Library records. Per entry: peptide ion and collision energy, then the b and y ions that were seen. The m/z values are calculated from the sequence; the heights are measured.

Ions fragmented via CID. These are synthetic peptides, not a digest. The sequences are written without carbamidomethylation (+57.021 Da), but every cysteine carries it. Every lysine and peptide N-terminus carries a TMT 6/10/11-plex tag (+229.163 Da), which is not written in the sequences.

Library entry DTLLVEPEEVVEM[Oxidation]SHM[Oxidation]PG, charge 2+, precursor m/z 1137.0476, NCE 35
345.197	12	b1
446.245	6	b2
559.329	24	b3
672.413	41	b4
771.481	65	b5
900.524	100	b6
964.953	12	y17++
997.577	6	b7
1018.433	12	y9
1051.005	18	b16++
1099.532	12	b17++
1255.662	12	b9
1354.730	12	b10
1373.571	18	y12
1453.799	12	b11
1502.614	12	y13
1582.841	6	b12

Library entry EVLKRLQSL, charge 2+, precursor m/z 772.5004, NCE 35
359.213	20	b1
458.281	16	b2
460.277	1	y4
464.815	5	b4++
487.321	4	y6++
542.866	45	b5++
543.863	6	y7++
571.365	12	b3
593.398	100	y8++
599.408	23	b6++
616.378	16	y5
663.437	76	b7++
706.953	45	b8++
928.623	14	b4
973.636	16	y6
1084.724	2	b5
1086.720	23	y7
1185.788	29	y8
1197.808	2	b6
1325.867	1	b7

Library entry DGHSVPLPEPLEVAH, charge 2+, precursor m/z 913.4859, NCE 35
326.182	4	y3
345.197	11	b1
402.219	2	b2
455.225	4	y4
468.261	2	b7++
502.774	1	y9++
539.278	9	b3
551.301	1	y10++
568.309	3	y5
581.309	6	b9++
600.835	1	y11++
626.310	23	b4
629.835	6	b10++
644.351	1	y12++
665.362	37	y6
686.377	14	b11++
725.378	93	b5
741.391	9	y14++
750.898	84	b12++
794.404	2	y7
800.433	88	b13++
822.431	10	b6
835.951	100	b14++
891.457	43	y8
935.515	53	b7
1004.541	3	y9
1032.568	3	b8
1101.594	65	y10
1161.610	53	b9
1200.662	7	y11
1287.694	5	y12
1371.747	5	b11
1481.775	7	y14
1500.790	9	b12
1599.858	14	b13
1670.895	17	b14